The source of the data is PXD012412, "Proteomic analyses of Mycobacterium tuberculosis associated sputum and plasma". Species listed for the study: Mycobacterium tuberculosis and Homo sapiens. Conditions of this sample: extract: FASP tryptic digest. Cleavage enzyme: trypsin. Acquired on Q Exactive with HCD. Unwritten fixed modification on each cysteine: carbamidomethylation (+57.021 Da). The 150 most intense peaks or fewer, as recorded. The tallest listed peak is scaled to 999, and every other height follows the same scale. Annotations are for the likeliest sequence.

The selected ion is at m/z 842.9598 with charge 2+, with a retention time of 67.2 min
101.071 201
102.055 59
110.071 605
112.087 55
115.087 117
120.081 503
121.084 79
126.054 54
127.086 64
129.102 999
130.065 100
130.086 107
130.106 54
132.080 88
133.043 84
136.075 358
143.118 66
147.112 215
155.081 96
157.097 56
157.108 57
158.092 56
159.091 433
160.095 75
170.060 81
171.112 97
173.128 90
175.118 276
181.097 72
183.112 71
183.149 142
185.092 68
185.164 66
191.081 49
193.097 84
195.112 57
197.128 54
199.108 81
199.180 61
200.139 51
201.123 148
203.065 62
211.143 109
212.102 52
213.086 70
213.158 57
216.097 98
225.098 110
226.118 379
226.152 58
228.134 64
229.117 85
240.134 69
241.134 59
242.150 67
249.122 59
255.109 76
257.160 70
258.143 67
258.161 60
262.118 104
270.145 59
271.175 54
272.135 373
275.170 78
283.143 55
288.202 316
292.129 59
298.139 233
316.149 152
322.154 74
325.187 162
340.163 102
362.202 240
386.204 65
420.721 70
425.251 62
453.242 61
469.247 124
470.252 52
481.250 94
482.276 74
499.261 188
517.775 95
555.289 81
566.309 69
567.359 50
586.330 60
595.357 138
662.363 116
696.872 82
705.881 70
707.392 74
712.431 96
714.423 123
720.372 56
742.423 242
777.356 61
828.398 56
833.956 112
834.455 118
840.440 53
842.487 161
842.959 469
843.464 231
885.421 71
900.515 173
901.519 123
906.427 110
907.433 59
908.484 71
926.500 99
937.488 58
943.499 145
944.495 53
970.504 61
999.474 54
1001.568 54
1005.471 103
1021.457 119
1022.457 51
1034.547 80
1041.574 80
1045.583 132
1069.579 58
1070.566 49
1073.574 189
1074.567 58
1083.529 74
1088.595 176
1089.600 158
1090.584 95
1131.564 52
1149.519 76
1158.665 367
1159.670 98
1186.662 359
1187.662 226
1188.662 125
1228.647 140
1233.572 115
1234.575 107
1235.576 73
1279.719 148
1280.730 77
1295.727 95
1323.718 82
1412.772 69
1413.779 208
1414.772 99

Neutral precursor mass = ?
A neutral mass of 1683.905 Da follows from (m/z − 1.00728) × 2.

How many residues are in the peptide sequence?
Number of residues: 14.

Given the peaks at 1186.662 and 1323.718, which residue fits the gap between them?
The match is histidine (H): gap 137.056, residue mass 137.059.

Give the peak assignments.
y(1) = 147.112 | y(2) = 275.170 | y(3) = 362.202 | y(4) = 499.261 | y(8) = 943.499 | y(12) = 1413.779 | y(12)++ = 707.392 | b(2) = 272.135 | b(4) = 482.276 | b(5) = 595.357 | b(6) = 742.423 | b(8) = 926.500 | b(9) = 1073.574 | b(10) = 1186.662 | b(11) = 1323.718 | b(11)++ = 662.363 | b(12)++ = 705.881 | y(1)-H2O = 129.102 | y(1)-NH3 = 130.086 | y(2)-H2O = 257.160 | y(2)-NH3 = 258.143 | y(4)-H2O = 481.250 | b(2)-NH3 = 255.109 | b(12)-H2O++ = 696.872 | a(5) = 567.359 | a(9) = 1045.583 | a(10) = 1158.665 | a(11) = 1295.727 | precursor-H2O++ = 833.956 | precursor++ = 842.959 | Q immonium = 101.071 | H immonium = 110.071 | R-NH3 immonium = 112.087 | F immonium = 120.081 | F immonium isotope = 121.084 | y(1)-H2O isotope = 130.106 | precursor-H2O++ isotope = 834.455 | precursor++ isotope = 843.464 | y(8) isotope = 944.495 | a(10) isotope = 1159.670 | b(10) isotope = 1187.662 | b(10) 2nd isotope = 1188.662 | y(12) isotope = 1414.772

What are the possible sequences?
RDPILFPSFIHSQK
P(correct): 99%
Could also be: none found

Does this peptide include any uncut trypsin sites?
1, on the C-terminal side of R1.

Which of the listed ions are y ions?
y1, y2, y3, y4, y8 and y12.

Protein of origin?
Catalase (CAT, P04040, Homo sapiens), residues 156 to 169.